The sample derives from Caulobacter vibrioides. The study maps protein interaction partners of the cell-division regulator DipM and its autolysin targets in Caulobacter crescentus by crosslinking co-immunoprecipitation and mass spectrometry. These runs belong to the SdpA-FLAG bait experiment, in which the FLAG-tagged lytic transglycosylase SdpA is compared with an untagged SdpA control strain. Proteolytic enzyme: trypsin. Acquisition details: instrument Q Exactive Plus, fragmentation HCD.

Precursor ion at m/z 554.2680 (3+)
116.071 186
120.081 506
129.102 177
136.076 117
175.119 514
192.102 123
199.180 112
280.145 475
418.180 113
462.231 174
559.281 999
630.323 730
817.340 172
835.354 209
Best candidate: FGQSKGDDPVAPTADR
Match probability: 90%
Not ruled out: none found
Modified residues: none; Error: -1.9 ppm; Matched intensity: 84%; Cleavages seen: 5 of 15; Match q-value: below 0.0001; Source protein: Cell division protein ZapE (zapE, A0A0H3CC45); Position in protein: 116-131; Residues whose order the peaks leave open: F1-D8, P9-V10, T13-D15
Peak annotations: y5 559.281, y6 630.323, y1 175.119, immonium F 120.081, y5^2 280.145, b8 835.354, y4 462.231, b8-H2O 817.340, b8^2 418.180